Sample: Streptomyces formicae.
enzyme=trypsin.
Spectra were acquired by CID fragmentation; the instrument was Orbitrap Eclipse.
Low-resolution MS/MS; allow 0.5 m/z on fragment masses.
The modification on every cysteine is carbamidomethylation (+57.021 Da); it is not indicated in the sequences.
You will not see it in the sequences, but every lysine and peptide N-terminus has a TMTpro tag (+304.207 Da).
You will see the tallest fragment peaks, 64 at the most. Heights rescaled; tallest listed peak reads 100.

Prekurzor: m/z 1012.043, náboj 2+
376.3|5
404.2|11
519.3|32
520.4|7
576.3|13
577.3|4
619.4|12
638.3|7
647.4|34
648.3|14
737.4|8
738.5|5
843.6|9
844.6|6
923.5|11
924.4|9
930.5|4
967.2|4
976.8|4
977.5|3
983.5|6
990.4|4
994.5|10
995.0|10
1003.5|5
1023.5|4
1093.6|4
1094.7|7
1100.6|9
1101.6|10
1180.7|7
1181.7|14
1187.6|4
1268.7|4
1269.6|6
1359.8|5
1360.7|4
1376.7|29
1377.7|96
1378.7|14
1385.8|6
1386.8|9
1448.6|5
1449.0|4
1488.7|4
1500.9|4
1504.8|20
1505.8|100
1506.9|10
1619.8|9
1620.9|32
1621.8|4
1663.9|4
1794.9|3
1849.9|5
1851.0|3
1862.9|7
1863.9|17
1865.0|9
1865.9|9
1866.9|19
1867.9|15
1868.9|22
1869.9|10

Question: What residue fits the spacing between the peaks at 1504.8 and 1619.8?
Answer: Peak-to-peak difference 115.0; matches aspartate (D), residue mass 115.0.

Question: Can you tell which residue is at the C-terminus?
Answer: Arginine, symbol R.

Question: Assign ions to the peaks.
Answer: 638.3 [y5] | 737.4 [y6] | 923.5 [y8] | 1093.6 [y10] | 1180.7 [y11] | 1376.7 [y13] | 1504.8 [y15] | 1619.8 [y16] | 404.2 [b1] | 519.3 [b2] | 576.3 [b3] | 647.4 [b4] | 843.6 [b6] | 930.5 [b7] | 1100.6 [b9] | 1187.6 [b10] | 1385.8 [b12] | 1359.8 [y13-17] | 983.5 [b8-18] | 1268.7 [b11-18] | 376.3 [a1] | 619.4 [a4] | 520.4 [b2 isotope] | 577.3 [b3 isotope] | 648.3 [b4 isotope] | 738.5 [y6 isotope] | 844.6 [b6 isotope] | 1360.7 [y13-17 isotope]

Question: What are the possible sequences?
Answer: VDGAPVSAVSVVNYGER - almost certain, 99%

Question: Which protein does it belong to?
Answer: GCN5-related N-acetyltransferase (KY5_7327, A0A291QLM1), residues 54 to 70.

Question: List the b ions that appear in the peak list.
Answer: b1, b2, b3, b4, b6, b7, b9, b10 and b12.

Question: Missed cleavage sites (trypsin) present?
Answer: No missed sites.